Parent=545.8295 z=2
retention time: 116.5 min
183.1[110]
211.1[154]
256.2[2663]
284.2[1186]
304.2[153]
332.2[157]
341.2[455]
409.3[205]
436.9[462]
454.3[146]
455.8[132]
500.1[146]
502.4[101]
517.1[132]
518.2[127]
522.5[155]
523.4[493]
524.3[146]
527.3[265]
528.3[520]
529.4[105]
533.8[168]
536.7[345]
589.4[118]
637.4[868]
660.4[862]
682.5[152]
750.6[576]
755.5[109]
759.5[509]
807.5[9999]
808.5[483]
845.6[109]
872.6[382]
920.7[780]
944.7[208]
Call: [Carbamidomethyl]-ILGIDLYVK
Estimated probability: 85%
Formula: C52H87N11O14 | Calculated mass: 1089.6434 Da | Share of listed intensity explained: 75% | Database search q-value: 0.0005 | Observed mass: 1089.644 Da
Explained peaks: 409.3 is y3 +YVK | 637.4 is y5 +DL | 750.6 is y6 +I | 807.5 is y7 +G | 920.7 is y8 +L | 284.2 is b2 +[Carbamidomethyl]-IL | 341.2 is b3 +G | 454.3 is b4 +I | 682.5 is b6 +DL | 944.7 is b8 +YV | 256.2 is a2 | 808.5 is y7 isotope

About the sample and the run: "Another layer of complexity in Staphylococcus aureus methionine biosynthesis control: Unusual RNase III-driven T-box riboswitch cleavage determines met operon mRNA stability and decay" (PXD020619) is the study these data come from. organism=Staphylococcus aureus subsp. aureus str. Newman. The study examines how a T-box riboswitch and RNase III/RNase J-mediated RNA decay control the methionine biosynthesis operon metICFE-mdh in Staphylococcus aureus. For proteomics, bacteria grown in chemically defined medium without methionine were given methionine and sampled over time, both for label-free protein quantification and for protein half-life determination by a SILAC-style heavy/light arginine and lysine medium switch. Sample details: strain: Newman; material: cells; medium: chemically defined medium without methionine; treatment: methionine addition after methionine deprivation; dose: 10 mM methionine; time: 60 min after methionine addition; method: Orbitrap Elite, label-free. The enzyme used for digestion was trypsin. Fragmentation was done with CID. Fragment m/z values are accurate only to about 0.5.